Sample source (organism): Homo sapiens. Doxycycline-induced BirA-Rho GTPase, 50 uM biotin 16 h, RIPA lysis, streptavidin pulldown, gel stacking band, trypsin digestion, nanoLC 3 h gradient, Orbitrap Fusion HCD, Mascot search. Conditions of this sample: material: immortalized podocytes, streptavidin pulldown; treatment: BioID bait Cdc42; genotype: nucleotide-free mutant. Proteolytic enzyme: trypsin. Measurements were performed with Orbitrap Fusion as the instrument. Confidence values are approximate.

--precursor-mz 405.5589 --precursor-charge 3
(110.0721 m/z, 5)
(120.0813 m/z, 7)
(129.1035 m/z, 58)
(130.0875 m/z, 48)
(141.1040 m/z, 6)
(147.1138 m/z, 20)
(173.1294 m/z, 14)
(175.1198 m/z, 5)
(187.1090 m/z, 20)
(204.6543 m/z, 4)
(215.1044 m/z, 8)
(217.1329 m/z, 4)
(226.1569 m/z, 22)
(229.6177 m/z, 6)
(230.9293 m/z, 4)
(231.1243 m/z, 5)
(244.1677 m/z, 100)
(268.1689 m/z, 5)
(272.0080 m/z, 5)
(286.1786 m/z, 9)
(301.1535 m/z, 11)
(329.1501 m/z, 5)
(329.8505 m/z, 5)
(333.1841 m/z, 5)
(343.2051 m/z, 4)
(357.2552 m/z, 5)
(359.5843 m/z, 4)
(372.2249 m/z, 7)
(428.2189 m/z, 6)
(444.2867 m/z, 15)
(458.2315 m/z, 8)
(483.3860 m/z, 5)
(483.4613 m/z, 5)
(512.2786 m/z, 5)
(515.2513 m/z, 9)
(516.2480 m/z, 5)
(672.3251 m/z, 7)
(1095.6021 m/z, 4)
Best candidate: VK[Carboxymethyl]GDVDVSLPK (70%)
Fragment ions: y_1-H2O = 129.1035; y_1-NH3 = 130.0875; y_1 = 147.1138; internal VS = 187.1090; internal DV = 215.1044; y_2-H2O = 226.1569; b_4^2 = 229.6177; y_2 = 244.1677; b_2-H2O = 268.1689; b_2 = 286.1786; b_3 = 343.2051; y_3 = 357.2552; y_4 = 444.2867; b_4 = 458.2315; b_6 = 672.3251